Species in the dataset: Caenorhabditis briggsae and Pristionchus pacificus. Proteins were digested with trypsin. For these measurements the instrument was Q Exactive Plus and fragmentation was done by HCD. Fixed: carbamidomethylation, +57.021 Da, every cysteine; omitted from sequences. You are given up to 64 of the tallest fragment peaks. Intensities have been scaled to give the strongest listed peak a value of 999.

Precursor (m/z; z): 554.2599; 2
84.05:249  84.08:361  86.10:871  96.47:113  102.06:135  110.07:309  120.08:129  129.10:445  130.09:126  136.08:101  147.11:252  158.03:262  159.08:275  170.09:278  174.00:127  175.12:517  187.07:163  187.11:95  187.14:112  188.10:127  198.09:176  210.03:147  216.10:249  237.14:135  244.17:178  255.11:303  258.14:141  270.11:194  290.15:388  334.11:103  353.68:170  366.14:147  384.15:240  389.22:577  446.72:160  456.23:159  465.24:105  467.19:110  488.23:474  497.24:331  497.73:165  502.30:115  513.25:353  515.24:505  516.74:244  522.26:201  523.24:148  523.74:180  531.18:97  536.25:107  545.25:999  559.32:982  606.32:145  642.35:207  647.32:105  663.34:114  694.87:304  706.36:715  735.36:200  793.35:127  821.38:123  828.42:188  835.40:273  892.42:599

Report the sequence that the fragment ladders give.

The precursor's neutral mass is 1106.505 Da, given m/z 554.2599 and charge 2+.

From the C-terminus, the y series, with water plus one proton (19.018) as its origin:
y1 175.12: +156.10 = R
y2 290.15: +115.03 = D
y3 389.22: +99.07 = V
y4 502.30: +113.08 = L/I
y5 559.32: +57.02 = G
y6 706.36: +147.04 = M(+15.99)
y7 835.40: +129.04 = E
y8 892.42: +57.02 = G
Going from the last y ion to the whole peptide (MH+): 215.09 = tentatively N + T, or Q + S, order unknown

Together the steps give <215.09>GEM(+15.99)GLVDR, with each open stretch written as its mass. L = Leu or Ile.

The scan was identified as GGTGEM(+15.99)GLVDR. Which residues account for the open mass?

215.09: GGT, 215.091 by calculation
Its calculated mass is 1106.503 Da, and the precursor gives 1106.505.

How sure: 0.99
Peak identities: 84.05 immonium E-H2O, 86.10 immonium L/I, 102.06 immonium E, 159.08 GT internal, 175.12 y1, 187.07 GE internal, 188.10 a3, 198.09 b3-H2O, 216.10 b3, 255.11 b4-H2O, 290.15 y2, 334.11 GEM(+15.99) internal, 353.68 y6++, 384.15 b5-H2O, 389.22 y3, 446.72 y8++, 465.24 y9-CH4SO++, 488.23 y9-H2O++, 497.24 y9++, 502.30 y4, 516.74 y10-H2O++, 522.26 precursor-CH4SO++, 531.18 b6-H2O, 545.25 precursor-H2O++, 559.32 y5, 706.36 y6, 835.40 y7, 892.42 y8